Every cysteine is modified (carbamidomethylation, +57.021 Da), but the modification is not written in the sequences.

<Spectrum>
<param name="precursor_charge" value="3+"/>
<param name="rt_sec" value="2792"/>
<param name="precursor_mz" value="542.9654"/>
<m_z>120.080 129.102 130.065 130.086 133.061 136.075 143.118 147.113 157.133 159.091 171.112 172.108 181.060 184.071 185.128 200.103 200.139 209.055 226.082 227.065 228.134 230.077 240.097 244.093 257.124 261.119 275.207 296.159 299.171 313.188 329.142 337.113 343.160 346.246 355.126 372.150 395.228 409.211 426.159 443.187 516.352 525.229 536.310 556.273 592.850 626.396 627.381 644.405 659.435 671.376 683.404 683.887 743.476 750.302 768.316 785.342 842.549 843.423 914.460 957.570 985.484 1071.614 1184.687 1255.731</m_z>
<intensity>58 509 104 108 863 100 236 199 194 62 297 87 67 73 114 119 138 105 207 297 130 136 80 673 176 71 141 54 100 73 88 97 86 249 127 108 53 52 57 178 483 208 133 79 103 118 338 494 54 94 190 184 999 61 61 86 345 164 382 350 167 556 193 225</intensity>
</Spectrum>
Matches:
  DQQALNDVVQGIAKK	confident
Elemental formula: C69H119N21O24; Error: +0.4 ppm; Intensity explained: 76%; Protein's organism: Sordaria macrospora; Residues whose order the peaks leave open: D1-Q2, G11-I12
What each peak is: 147.113: y1, 275.207: y2, 346.246: y3, 516.352: y5, 644.405: y6, 743.476: y7, 842.549: y8, 957.570: y9, 1071.614: y10, 536.310: y10++, 1184.687: y11, 592.850: y11++, 1255.731: y12, 244.093: b2, 372.150: b3, 443.187: b4, 556.273: b5, 785.342: b7, 129.102: y1-H2O, 130.086: y1-NH3, 627.381: y6-NH3, 683.404: y13-H2O++, 683.887: y13-NH3++, 226.082: b2-H2O, 227.065: b2-NH3, 355.126: b3-NH3, 426.159: b4-NH3, 768.316: b7-NH3, 143.118: int GI-CO, 157.133: int AL-CO, 171.112: int GI, 172.108: int QA-CO, 185.128: int AL, 200.103: int QA, 200.139: int AK, 228.134: int LN, 230.077: int ND, 257.124: int QQ, 299.171: int ALN, 313.188: int QAL, 329.142: int NDV, 343.160: int LND

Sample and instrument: The sample was obtained from Sordaria macrospora. Conditions of this sample: strain: R19027 (wild type); genotype: wild type; genome: PRJNA391581; material: mycelium; time: 7 days; medium: BMM liquid medium; method: trypsin digestion, pH 8. The protease used was trypsin.